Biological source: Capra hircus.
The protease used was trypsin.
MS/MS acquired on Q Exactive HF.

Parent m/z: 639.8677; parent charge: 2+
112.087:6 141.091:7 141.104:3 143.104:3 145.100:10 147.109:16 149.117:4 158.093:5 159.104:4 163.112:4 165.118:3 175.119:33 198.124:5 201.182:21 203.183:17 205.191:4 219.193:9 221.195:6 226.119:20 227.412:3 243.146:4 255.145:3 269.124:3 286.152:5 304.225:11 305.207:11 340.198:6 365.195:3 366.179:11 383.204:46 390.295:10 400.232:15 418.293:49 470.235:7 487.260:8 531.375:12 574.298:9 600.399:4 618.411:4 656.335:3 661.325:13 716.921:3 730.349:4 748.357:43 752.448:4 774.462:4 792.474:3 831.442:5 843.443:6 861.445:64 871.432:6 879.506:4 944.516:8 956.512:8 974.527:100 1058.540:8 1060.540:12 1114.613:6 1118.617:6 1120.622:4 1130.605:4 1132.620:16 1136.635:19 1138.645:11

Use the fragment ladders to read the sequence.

Neutral precursor mass: 1277.721 Da, from m/z 639.8677 at charge 2+.

y ladder, starting at 19.018 for water plus a proton, read from the C-terminus:
y1 175.119: +156.101 = R
y3 400.232: +225.113 = possibly P + Q
y4 487.260: +87.028 = S
y5 574.298: +87.038 = S
y6 661.325: +87.027 = S
y7 748.357: +87.032 = S
y8 861.445: +113.088 = L/I
Remaining mass between the last y ion and MH+: 417.28 = L/I with the terminal +304.21

We read the b series from the N-terminus, starting from a proton (1.007):
b1 418.293: +417.286 = L/I with the terminal +304.21
b2 531.375: +113.082 = L/I
b3 618.411: +87.036 = S
b5 792.474: +174.063 = a gap consistent with S + S
b6 879.506: +87.032 = S
MH+ minus water minus the last b ion: 381.21 = a stretch of undetermined residues

Reading, N- to C-terminus: [iTRAQ8plex]-LLSSSS(225.113 Da)R (unresolved stretches are given as masses). L is written for L/I.

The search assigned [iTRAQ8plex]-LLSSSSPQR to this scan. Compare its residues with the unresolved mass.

225.113: PQ, 225.111 by calculation
Its calculated mass is 1277.725 Da, and the precursor gives 1277.721.

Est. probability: 99%
Fragment annotation: immonium R-17 = 112.087, y1-17 = 158.093, y1 = 175.119, internal PQ-28 = 198.124, internal PQ = 226.119, y2-17 = 286.152, y3-17 = 383.204, a1 = 390.295, y3 = 400.232, b1 = 418.293, y4-17 = 470.235, y4 = 487.260, b2 = 531.375, y5 = 574.298, b3-18 = 600.399, b3 = 618.411, y6 = 661.325, y7-18 = 730.349, y7 = 748.357, b5-18 = 774.462, b5 = 792.474, y8-18 = 843.443, y8 = 861.445, b6 = 879.506